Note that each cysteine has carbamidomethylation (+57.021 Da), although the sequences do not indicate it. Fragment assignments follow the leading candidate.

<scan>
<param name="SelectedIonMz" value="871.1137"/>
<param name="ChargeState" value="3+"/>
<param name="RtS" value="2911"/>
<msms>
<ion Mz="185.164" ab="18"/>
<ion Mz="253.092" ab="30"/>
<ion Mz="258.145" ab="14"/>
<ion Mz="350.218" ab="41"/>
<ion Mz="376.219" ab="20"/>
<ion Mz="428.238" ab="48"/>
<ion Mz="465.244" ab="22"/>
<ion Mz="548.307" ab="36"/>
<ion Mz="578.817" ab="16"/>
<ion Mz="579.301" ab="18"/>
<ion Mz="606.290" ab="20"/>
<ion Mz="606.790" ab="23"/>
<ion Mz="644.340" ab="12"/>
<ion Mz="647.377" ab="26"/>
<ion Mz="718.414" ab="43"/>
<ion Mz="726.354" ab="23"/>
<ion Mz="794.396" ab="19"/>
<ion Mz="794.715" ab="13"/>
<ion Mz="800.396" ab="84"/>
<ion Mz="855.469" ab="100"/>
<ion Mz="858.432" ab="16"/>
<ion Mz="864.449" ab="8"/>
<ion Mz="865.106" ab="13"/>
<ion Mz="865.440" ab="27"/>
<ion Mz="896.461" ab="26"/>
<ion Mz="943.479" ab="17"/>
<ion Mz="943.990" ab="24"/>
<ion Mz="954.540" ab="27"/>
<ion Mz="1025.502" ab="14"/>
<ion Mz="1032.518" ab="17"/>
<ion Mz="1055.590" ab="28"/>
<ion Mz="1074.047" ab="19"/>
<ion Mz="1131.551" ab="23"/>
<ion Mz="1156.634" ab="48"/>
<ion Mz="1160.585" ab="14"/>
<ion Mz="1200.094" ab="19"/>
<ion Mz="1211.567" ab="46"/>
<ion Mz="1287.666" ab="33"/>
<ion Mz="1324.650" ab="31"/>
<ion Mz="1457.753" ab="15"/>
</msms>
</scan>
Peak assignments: 185.164 (a2), 253.092 (internal-HD), 258.145 (y2-NH3), 350.218 (b3), 376.219 (y3), 428.238 (y8²⁺), 465.244 (b4), 548.307 (y5), 578.817 (y11²⁺), 606.290 (b11²⁺), 606.790 (b11²⁺ iso1), 644.340 (y12²⁺), 647.377 (y6), 718.414 (y7), 726.354 (b6), 800.396 (y22³⁺), 855.469 (y8), 858.432 (y16²⁺), 865.106 (prec-H2O³⁺), 865.440 (prec-NH3³⁺), 896.461 (b8), 943.479 (y18²⁺), 954.540 (y9), 1025.502 (b9), 1032.518 (b19²⁺), 1055.590 (y10), 1074.047 (y20²⁺), 1131.551 (y21²⁺), 1156.634 (y11), 1160.585 (b22-NH3²⁺), 1200.094 (y22²⁺), 1211.567 (b11), 1287.666 (y12), 1324.650 (b12), 1457.753 (y14)
Interpretation: VIHDNFGIEEGLMTTVHAVTATQK (very strong)
Mods: none | Chemical formula: C114H183N31O37S | Precursor error: +3.1 ppm | Explained intensity: 92% | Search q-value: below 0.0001 | Protein: Glyceraldehyde-3-phosphate dehydrogenase (NEZAVI_LOCUS9035, A0A9P0HCT7) | Taxon: Nezara viridula | Precursor neutral mass: 2610.319 Da | Stretches of unproven order: V1-I2, N5-F6, G7-I8, T20-A21, T22-K24

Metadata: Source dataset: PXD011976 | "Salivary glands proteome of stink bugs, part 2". The sample was sourced from Nezara viridula. Proteolysis: trypsin. The mass spectrometer used for acquisition was Q Exactive Plus.